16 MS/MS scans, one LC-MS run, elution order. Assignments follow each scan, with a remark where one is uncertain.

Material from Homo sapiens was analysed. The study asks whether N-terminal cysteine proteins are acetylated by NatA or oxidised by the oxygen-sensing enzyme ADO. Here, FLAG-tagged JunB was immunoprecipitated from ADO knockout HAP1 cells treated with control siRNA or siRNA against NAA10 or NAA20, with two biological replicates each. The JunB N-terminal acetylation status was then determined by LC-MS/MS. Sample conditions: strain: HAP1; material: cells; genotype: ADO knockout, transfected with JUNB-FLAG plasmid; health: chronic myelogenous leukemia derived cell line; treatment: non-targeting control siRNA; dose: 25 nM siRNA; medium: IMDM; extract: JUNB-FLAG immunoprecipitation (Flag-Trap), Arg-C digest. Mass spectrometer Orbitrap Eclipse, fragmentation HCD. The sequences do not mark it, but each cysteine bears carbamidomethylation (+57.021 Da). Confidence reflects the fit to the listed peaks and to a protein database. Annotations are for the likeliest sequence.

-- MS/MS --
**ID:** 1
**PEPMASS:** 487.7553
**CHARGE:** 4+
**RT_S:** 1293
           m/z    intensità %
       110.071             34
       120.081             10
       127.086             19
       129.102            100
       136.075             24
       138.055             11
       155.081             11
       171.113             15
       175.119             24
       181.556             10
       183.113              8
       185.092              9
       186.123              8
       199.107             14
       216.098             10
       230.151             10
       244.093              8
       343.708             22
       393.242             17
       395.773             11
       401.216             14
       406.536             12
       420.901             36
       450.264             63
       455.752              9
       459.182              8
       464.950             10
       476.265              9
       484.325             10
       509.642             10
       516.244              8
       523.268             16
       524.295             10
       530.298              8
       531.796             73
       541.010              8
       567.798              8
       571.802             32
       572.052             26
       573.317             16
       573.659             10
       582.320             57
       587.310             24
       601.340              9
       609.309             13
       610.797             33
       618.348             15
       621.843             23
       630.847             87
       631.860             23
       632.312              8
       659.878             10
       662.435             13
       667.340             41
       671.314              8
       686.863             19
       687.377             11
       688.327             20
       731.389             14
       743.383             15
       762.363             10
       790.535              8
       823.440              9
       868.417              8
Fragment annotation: [(175.119, "y1"), (343.708, "y7++"), (393.242, "y8++"), (450.264, "y9++"), (531.796, "y10++"), (582.320, "y11++"), (630.847, "y12++"), (420.901, "y12+++"), (230.151, "b2"), (688.327, "b7"), (573.317, "y11-H2O++"), (621.843, "y12-H2O++"), (743.383, "y15-H2O++"), (868.417, "b9-H2O"), (516.244, "b10-H2O++"), (171.113, "int VA"), (199.107, "int PT"), (216.098, "int SQ"), (244.093, "int GGE"), (401.216, "int KSQG"), (136.075, "immonium Y")]
Best match: TKSQGGEPTYNVAVGRAGR (90%)
Precursor error: -0.1 ppm
Protein's organism: Homo sapiens

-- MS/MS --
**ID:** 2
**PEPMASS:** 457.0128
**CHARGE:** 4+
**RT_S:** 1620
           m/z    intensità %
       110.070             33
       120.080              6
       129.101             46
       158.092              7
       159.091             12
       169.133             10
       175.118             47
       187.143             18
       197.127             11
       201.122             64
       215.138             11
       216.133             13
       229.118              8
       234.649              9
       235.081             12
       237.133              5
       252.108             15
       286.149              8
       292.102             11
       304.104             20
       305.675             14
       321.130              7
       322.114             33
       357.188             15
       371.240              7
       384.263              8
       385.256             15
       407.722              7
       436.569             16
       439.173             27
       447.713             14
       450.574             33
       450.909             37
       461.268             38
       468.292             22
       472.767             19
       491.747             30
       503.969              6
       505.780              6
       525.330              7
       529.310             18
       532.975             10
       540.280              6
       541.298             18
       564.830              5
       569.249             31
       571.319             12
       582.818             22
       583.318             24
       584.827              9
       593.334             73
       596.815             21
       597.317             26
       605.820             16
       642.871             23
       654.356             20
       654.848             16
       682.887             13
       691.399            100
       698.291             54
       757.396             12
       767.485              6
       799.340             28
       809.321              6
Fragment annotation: [(175.118, "y1"), (472.767, "y7++"), (529.310, "y8++"), (564.830, "y9++"), (593.334, "y10++"), (642.871, "y11++"), (691.399, "y12++"), (461.268, "y12+++"), (503.969, "y13+++"), (532.975, "y14+++"), (229.118, "b2"), (541.298, "b5"), (158.092, "y1-NH3"), (286.149, "y2-H2O"), (584.827, "y10-NH3++"), (682.887, "y12-NH3++"), (201.122, "a2")]
Best match: DLSKPVGALNKERLER (99%)
Precursor error: +0.2 ppm
Protein's organism: Homo sapiens
Probably mixed in: REAPRWDAPLR, charge 3, m/z 456.25; its peaks: b3 357.188, y3 385.256, y5 571.319, y6 757.396

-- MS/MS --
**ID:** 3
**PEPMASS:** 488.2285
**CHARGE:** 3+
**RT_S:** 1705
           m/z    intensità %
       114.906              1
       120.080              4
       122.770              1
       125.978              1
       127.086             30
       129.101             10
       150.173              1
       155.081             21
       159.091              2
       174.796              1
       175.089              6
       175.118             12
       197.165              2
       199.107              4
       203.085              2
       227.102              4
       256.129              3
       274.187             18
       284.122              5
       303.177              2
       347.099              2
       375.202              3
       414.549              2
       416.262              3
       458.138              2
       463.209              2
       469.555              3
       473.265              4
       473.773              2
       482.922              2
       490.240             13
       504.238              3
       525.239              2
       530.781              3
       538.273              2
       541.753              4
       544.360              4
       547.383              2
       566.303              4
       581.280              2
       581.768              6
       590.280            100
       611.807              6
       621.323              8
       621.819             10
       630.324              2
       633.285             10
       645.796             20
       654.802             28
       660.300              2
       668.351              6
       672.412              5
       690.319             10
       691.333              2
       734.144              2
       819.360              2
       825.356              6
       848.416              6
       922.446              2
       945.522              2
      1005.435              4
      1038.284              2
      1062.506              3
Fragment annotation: [(175.118, "y1"), (490.240, "y3"), (825.356, "y6"), (541.753, "y8++"), (590.280, "y9++"), (654.802, "y10++"), (155.081, "b2"), (284.122, "b3"), (581.280, "y9-H2O++"), (581.768, "y9-NH3++"), (645.796, "y10-H2O++"), (127.086, "a2"), (256.129, "a3"), (199.107, "int PT"), (227.102, "int PE"), (690.319, "int PTRYGD"), (159.091, "immonium W")]
Best match: GPEPTRYGDWER (99%)
Precursor error: -0.0 ppm
Protein's organism: Homo sapiens

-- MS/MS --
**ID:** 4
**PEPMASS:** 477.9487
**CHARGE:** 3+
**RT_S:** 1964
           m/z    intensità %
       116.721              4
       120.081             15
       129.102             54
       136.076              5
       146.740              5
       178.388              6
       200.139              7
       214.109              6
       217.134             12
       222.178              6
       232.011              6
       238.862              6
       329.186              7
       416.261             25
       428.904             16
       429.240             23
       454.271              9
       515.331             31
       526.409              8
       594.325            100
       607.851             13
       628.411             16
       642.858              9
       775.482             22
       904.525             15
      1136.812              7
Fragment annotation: [(416.261, "y3"), (515.331, "y4"), (628.411, "y5"), (775.482, "y6"), (904.525, "y7"), (454.271, "y11+++"), (200.139, "b2"), (607.851, "y10-H2O++"), (120.081, "immonium F")]
Best match: AKEAKEFLVQLR (99%)
Precursor error: -0.2 ppm
Protein's organism: Homo sapiens

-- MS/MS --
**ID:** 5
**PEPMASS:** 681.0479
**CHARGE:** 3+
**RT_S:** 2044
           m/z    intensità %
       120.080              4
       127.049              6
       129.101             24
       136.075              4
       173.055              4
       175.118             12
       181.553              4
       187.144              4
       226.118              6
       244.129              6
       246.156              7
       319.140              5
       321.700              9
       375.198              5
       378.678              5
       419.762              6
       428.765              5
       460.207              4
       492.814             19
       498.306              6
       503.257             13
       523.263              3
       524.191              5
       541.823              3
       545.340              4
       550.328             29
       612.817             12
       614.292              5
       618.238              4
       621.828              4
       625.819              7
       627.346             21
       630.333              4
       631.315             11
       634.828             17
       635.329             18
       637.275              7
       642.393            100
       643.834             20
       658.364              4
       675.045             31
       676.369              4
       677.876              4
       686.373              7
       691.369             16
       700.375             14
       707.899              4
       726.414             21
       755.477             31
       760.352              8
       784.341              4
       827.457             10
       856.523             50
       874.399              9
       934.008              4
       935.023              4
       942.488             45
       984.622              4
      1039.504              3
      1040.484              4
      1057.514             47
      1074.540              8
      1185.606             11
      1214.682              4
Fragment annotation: [(175.118, "y1"), (545.340, "y4"), (642.393, "y5"), (321.700, "y5++"), (755.477, "y6"), (856.523, "y7"), (428.765, "y7++"), (984.622, "y8"), (492.814, "y8++"), (550.328, "y9++"), (1214.682, "y10"), (658.364, "y11++"), (707.899, "y12++"), (498.306, "b4"), (627.346, "b5"), (726.414, "b6"), (827.457, "b7"), (942.488, "b8"), (1057.514, "b9"), (1185.606, "b10"), (643.834, "b11++"), (700.375, "b12++"), (934.008, "b16++"), (419.762, "y7-H2O++"), (1039.504, "b9-H2O"), (1040.484, "b9-NH3"), (634.828, "b11-H2O++"), (691.369, "b12-H2O++"), (675.045, "precursor-H2O+++"), (244.129, "int DK"), (460.207, "int TDDK"), (635.329, "b11-H2O++ M+1")]
Best match: RLVEEVTDDKTLPKLER (99%)
Precursor error: +0.2 ppm
Protein's organism: Homo sapiens

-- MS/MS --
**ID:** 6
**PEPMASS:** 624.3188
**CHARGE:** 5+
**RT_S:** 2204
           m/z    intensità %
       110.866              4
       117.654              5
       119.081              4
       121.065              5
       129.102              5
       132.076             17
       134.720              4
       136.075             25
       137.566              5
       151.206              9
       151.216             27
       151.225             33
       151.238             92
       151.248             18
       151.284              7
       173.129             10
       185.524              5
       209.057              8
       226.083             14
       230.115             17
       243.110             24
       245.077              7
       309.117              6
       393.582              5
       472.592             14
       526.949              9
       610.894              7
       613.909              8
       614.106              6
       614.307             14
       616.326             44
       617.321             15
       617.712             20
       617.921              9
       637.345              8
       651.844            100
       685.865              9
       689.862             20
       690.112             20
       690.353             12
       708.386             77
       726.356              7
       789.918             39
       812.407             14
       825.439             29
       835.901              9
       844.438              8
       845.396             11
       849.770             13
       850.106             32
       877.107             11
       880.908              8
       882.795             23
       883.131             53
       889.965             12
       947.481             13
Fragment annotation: [(616.326, "y10++"), (651.844, "y11++"), (708.386, "y12++"), (472.592, "y12+++"), (789.918, "y13++"), (526.949, "y13+++"), (825.439, "y14++"), (889.965, "y15++"), (947.481, "y16++"), (849.770, "y21+++"), (882.795, "y22+++"), (243.110, "b2"), (226.083, "b2-NH3"), (726.356, "b12-NH3++"), (230.115, "int QT"), (245.077, "int DE"), (136.075, "immonium Y"), (850.106, "y21+++ M+1"), (883.131, "y22+++ M+1")]
Best match: NQTQVLRQQQDEAYLASLRADQEKER (90%)
Precursor error: -0.7 ppm
Protein's organism: Homo sapiens

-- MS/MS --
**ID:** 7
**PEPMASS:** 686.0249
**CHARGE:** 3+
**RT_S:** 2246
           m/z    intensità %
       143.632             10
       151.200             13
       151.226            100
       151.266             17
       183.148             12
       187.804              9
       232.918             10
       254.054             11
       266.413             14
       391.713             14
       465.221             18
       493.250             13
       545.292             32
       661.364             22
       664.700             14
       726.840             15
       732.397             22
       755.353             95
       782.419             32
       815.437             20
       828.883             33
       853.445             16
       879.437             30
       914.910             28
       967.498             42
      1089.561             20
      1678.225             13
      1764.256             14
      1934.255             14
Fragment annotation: [(661.364, "y6"), (732.397, "y7"), (879.437, "y8"), (545.292, "y10++"), (782.419, "b7"), (391.713, "b7++"), (853.445, "b8"), (967.498, "b9"), (815.437, "y8-CH4SO")]
Best match: VRVSPQDANPLM(+15.99)ANGTLTR (90%)
Precursor error: -0.1 ppm
Protein's organism: Homo sapiens

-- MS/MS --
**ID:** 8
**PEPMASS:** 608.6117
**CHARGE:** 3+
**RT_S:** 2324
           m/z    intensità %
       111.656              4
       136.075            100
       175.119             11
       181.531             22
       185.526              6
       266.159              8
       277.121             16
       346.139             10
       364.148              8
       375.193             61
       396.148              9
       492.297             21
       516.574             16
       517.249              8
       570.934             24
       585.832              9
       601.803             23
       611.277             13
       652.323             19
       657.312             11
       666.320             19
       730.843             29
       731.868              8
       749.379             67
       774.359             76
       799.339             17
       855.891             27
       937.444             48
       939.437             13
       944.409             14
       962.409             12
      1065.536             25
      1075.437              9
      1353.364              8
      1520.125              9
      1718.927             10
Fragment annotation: [(175.119, "y1"), (492.297, "y4"), (652.323, "y5"), (749.379, "y6"), (375.193, "y6++"), (937.444, "y8"), (1065.536, "y9"), (601.803, "y10++"), (666.320, "y11++"), (730.843, "y12++"), (774.359, "y13++"), (516.574, "y13+++"), (855.891, "y14++"), (570.934, "y14+++"), (277.121, "b2"), (364.148, "b3"), (944.409, "b8"), (1075.437, "b9"), (657.312, "y11-H2O++"), (346.139, "b3-H2O"), (266.159, "int HK"), (136.075, "immonium Y")]
Best match: (+42.01)-AYSEEHKGMPCGFIR (99%)
Precursor error: +0.1 ppm
Protein's organism: Homo sapiens

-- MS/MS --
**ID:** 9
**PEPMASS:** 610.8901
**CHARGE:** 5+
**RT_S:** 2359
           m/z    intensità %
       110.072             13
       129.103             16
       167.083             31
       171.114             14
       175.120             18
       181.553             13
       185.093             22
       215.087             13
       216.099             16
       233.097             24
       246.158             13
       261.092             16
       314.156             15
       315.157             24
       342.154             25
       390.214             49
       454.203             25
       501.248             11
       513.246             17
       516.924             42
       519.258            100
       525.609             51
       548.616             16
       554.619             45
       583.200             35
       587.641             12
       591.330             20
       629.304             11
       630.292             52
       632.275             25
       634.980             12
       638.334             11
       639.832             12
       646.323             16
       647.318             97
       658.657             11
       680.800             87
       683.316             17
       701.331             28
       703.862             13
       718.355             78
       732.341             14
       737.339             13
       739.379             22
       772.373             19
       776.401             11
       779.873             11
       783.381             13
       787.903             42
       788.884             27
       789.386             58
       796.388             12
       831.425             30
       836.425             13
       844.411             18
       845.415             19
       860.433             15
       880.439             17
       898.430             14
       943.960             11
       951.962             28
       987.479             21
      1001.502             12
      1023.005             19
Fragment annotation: [(175.120, "y1"), (390.214, "y3"), (519.258, "y4"), (647.318, "y5"), (718.355, "y6"), (789.386, "y7"), (860.433, "y8"), (261.092, "b2"), (501.248, "y4-H2O"), (629.304, "y5-H2O"), (630.292, "y5-NH3"), (315.157, "y5-H2O++"), (701.331, "y6-NH3"), (772.373, "y7-NH3"), (342.154, "b3-H2O"), (233.097, "a2"), (110.072, "immonium H")]
Best match: EMVSQLQRECYLKHDLCAAAQENTR (90%)
Precursor error: -0.9 ppm
Protein's organism: Homo sapiens

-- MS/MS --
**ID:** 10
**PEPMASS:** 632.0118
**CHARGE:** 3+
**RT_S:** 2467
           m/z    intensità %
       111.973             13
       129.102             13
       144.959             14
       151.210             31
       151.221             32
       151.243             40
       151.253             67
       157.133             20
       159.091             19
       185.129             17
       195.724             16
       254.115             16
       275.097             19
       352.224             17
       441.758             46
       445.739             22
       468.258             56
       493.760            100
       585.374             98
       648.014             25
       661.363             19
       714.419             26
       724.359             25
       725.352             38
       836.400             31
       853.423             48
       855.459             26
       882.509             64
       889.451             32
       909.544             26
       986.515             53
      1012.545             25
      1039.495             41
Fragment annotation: [(585.374, "y5"), (714.419, "y6"), (882.509, "y8"), (441.758, "y8++"), (855.459, "y17++"), (185.129, "b2"), (157.133, "a2")]
Best match: LAGPGCKAGLSPAEPLLSR (60%) or something else (40%)

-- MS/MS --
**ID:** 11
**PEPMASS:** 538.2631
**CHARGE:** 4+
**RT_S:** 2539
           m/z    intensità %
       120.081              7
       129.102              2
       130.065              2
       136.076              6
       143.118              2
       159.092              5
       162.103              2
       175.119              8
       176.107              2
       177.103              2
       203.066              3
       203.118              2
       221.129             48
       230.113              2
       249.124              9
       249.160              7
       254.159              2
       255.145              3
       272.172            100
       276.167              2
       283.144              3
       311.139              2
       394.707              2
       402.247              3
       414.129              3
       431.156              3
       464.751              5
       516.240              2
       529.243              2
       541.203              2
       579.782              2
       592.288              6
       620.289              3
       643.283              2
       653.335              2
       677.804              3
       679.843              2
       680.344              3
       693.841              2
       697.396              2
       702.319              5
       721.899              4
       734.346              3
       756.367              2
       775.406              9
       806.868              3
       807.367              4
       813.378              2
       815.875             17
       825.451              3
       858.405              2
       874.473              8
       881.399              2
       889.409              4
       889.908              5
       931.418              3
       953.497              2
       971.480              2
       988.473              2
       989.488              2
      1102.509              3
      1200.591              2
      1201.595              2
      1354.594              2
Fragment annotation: [(175.119, "y1"), (272.172, "y2"), (516.240, "y4"), (702.319, "y5"), (931.418, "y7"), (813.378, "y13++"), (249.124, "b2"), (988.473, "b16++"), (254.159, "y2-H2O"), (255.145, "y2-NH3"), (1201.595, "b10-H2O"), (221.129, "a2"), (230.113, "int TQ"), (283.144, "int FY-CO"), (311.139, "int FY"), (431.156, "int WED"), (529.243, "int YIDH"), (120.081, "immonium F"), (136.076, "immonium Y"), (159.092, "immonium W")]
Best match: TFYIDHNSKITQWEDPR (90%)
Precursor error: +0.2 ppm
Protein's organism: Homo sapiens

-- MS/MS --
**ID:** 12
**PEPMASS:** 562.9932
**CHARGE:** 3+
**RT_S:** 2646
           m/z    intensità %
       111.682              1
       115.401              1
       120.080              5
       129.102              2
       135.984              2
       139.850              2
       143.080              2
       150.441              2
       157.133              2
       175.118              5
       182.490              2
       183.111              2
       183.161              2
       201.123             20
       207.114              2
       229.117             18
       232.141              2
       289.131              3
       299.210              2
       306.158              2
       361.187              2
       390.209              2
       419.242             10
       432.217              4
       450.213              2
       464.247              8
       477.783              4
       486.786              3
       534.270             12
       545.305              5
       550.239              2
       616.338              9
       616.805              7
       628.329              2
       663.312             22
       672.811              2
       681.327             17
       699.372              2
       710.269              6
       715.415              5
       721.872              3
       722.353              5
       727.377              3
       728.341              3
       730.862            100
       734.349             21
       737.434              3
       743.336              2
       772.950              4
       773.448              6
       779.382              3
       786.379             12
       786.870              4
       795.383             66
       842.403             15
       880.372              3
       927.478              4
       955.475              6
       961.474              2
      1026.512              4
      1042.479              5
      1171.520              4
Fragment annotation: [(175.118, "y1"), (232.141, "y2"), (361.187, "y3"), (432.217, "y4"), (545.305, "y5"), (616.338, "y6"), (715.415, "y7"), (737.434, "y13++"), (772.950, "y14++"), (143.080, "b2"), (486.786, "b9++"), (727.377, "b7-H2O"), (477.783, "b9-H2O++"), (120.080, "immonium F"), (773.448, "y14++ M+1")]
Best match: AAALFRDKVVALAEGR (90%)
Precursor error: +0.0 ppm
Protein's organism: Homo sapiens

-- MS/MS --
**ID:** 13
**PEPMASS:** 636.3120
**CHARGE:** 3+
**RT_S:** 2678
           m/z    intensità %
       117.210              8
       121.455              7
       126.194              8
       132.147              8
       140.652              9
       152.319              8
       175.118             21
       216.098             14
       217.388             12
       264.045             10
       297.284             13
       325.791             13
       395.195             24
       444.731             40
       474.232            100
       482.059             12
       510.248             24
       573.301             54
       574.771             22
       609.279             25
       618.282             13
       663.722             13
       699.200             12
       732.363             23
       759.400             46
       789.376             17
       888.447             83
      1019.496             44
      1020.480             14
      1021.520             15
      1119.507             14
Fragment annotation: [(175.118, "y1"), (474.232, "y4"), (573.301, "y5"), (759.400, "y7"), (789.376, "b6"), (395.195, "b6++"), (888.447, "b7"), (444.731, "b7++"), (1019.496, "b8"), (510.248, "b8++"), (574.771, "b9++"), (618.282, "b10++"), (609.279, "b10-H2O++")]
Best match: HQHWSLVMESVVPSDR (99%)
Precursor error: -0.7 ppm
Protein's organism: Homo sapiens

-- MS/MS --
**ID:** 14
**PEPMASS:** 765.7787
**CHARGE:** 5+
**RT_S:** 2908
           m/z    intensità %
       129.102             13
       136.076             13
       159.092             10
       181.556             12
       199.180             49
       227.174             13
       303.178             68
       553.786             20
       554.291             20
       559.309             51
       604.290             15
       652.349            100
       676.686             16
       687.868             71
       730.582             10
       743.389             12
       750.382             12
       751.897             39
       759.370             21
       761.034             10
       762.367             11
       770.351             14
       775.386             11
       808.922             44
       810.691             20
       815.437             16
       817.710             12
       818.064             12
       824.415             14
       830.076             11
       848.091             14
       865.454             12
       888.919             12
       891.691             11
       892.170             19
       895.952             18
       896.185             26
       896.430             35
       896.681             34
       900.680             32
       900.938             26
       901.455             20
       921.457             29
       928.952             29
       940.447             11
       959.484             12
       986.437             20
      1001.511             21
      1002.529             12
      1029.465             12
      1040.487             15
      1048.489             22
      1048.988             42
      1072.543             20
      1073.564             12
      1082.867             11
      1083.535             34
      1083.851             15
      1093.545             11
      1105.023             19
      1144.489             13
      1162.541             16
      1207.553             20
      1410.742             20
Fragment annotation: [(303.178, "y2"), (559.309, "y10++"), (652.349, "y11++"), (687.868, "y12++"), (751.897, "y13++"), (808.922, "y14++"), (865.454, "y15++"), (1082.867, "y28+++"), (227.174, "b2"), (1207.553, "b11"), (604.290, "b11++"), (1048.489, "b18++"), (1105.023, "b19++"), (817.710, "b21+++"), (743.389, "y13-NH3++"), (921.457, "y16-NH3++"), (199.180, "a2"), (762.367, "precursor-NH3^5"), (159.092, "immonium W"), (1048.988, "b18++ M+1")]
Best match: LIQSHPESAEDLQEKCTELNQAWSSLGKRADQR (90%)
Precursor error: +0.6 ppm
Protein's organism: Homo sapiens

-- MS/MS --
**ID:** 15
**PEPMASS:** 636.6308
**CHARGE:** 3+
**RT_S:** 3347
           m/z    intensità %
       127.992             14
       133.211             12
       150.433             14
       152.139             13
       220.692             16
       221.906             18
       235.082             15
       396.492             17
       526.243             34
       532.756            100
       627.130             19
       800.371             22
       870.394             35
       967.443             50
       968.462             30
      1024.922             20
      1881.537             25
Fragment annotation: [(526.243, "y4"), (870.394, "y7"), (967.443, "y8"), (532.756, "y9++")]
Best match: GPAPEFSASPPACLYMGR (60%) or something else (40%)

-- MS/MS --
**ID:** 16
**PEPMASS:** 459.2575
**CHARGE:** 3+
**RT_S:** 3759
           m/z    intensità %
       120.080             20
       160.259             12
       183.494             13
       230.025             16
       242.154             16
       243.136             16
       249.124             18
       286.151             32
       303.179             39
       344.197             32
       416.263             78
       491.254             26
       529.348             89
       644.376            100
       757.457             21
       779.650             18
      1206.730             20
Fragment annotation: [(303.179, "y2"), (416.263, "y3"), (529.348, "y4"), (644.376, "y5"), (757.457, "y6"), (249.124, "b2"), (491.254, "b4"), (286.151, "y2-NH3"), (344.197, "b3-H2O"), (243.136, "int IE"), (120.080, "immonium F")]
Best match: FTIEQIDLLQR (99%)
Precursor error: -0.0 ppm
Protein's organism: Homo sapiens